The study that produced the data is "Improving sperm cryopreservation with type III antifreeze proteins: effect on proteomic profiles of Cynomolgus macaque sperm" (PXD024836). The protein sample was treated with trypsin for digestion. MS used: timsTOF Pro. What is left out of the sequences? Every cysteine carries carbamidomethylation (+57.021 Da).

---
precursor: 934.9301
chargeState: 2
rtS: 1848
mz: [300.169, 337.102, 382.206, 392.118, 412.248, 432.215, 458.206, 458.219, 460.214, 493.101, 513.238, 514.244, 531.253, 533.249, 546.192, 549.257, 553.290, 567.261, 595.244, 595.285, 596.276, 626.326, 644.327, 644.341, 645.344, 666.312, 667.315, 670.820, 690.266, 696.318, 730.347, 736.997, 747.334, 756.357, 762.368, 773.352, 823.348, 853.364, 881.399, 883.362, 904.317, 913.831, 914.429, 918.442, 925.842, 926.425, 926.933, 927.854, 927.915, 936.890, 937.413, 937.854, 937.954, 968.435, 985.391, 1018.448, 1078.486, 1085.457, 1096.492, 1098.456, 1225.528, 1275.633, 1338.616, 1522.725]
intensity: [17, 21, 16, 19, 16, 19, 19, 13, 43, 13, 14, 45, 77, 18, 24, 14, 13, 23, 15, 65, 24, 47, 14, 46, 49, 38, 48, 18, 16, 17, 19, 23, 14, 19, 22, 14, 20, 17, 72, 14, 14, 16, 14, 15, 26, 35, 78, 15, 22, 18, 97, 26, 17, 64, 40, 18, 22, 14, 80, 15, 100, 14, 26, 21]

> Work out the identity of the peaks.
432.215 y_3 +EQR; 595.285 y_4 +Y; 666.312 y_5 +A; 881.399 y_7 +SQ; 968.435 y_8 +S; 1096.492 y_9 +Q; 1225.528 y_10 +E; 1338.616 y_11 +I; 1522.725 y_13 +LA; 460.214 b_4; 531.253 b_5 +A; 644.341 b_6 +I; 1078.486 y_9-H2O; 696.318 y_12-H2O²⁺; 513.238 b_5-H2O; 626.326 b_6-H2O; 756.357 b_7-NH3; 926.425 parent-NH3²⁺; 412.248 internal NLAI; 458.219 internal IEQS

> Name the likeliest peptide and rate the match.
- TMNLAIEQSSQAYEQR (99%)

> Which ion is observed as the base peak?
m/z 1225.528 is labelled y_10, which refers to the last 10 residues (EQSSQAYEQR), charge 1+.

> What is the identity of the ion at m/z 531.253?
m/z 531.253 is assigned as b_5, that is, the first 5 residues (TMNLA), charge 1+.

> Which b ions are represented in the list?
b4, b5 and b6.